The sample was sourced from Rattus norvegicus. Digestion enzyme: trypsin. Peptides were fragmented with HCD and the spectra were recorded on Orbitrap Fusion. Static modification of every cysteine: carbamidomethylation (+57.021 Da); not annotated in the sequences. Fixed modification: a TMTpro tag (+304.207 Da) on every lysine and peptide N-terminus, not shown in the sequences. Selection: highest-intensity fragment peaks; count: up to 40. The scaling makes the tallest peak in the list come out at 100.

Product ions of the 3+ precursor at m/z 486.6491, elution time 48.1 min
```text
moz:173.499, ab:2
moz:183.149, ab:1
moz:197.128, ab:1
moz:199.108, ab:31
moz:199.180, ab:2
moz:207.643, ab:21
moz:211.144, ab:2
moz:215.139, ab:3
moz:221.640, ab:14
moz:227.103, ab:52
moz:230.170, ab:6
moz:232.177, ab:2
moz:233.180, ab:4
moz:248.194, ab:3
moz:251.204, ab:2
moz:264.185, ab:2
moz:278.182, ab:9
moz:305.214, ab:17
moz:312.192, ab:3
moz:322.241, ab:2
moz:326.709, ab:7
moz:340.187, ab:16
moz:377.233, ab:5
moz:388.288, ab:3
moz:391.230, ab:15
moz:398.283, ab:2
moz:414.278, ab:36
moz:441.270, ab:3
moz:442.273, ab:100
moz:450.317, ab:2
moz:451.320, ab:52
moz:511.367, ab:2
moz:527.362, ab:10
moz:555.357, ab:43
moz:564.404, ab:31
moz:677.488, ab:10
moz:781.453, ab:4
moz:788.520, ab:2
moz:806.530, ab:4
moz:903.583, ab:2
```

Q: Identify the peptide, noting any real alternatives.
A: HLPEIIK (very high, 99%)

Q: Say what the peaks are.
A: 442.27 is b1; 227.10 is int. PE; 451.32 is y1; 555.36 is b2; 414.28 is a1; 564.40 is y2; 199.11 is int. PE-CO; 305.21 is intact tag; 340.19 is int. LPE; 391.23 is b4 2+; 221.64 is b1 2+; 527.36 is a2; 677.49 is y3; 278.18 is b2 2+; 326.71 is b3 2+; 806.53 is y4; 781.45 is b4; 788.52 is y4-H2O; 903.58 is y5; 211.14 is int. LP; 183.15 is int. LP-CO

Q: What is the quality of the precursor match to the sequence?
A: Expected m/z 486.6494; deviation -0.6 ppm.

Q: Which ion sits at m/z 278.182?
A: The peak at m/z 278.182 is assigned to b2 2+, which represents the first 2 residues (HL), charge 2+.